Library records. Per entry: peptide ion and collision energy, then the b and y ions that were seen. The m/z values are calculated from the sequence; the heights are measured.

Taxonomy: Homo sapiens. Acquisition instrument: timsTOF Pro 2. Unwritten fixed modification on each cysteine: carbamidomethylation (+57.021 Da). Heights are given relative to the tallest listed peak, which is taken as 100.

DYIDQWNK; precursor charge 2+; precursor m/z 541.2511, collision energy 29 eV
```text
261.156 <17> "y2"
279.098 <44> "b2"
392.182 <12> "b3"
447.235 <6> "y3"
507.209 <9> "b4"
575.294 <11> "y4"
635.267 <14> "b5"
690.321 <100> "y5"
803.405 <74> "y6"
821.346 <12> "b6"
935.389 <8> "b7"
966.468 <2> "y7"
```

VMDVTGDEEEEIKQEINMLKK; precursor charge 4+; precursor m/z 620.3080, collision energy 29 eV
```text
275.208 <21> "y2"
346.143 <61> "b3"
519.332 <63> "y4"
603.281 <35> "b6"
622.873 <49> "y10++"
633.375 <47> "y5"
746.459 <23> "y6"
751.916 <72> "y12++"
816.437 <55> "y13++"
847.350 <100> "b8"
866.883 <52> "b15++"
875.502 <46> "y7"
880.959 <69> "y14++"
938.472 <23> "y15++"
966.983 <77> "y16++"
976.393 <20> "b9"
980.446 <42> "b17++"
1003.560 <51> "y8"
1017.507 <81> "y17++"
1067.041 <83> "y18++"
1124.554 <51> "y19++"
1131.655 <23> "y9"
1244.740 <21> "y10"
```

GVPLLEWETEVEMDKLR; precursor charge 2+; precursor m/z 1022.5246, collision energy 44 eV
```text
254.150 <100> "b3"
480.318 <69> "b5"
531.325 <59> "y4"
791.408 <74> "y6"
890.476 <23> "y7"
1025.530 <43> "b9"
1120.567 <30> "y9"
1435.689 <24> "y11"
```

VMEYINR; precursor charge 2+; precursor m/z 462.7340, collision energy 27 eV
```text
231.116 <3> "b2"
289.162 <8> "y2"
360.159 <5> "b3"
402.246 <10> "y3"
523.222 <2> "b4"
565.309 <37> "y4"
636.306 <1> "b5"
694.352 <100> "y5"
750.349 <1> "b6"
825.392 <44> "y6"
```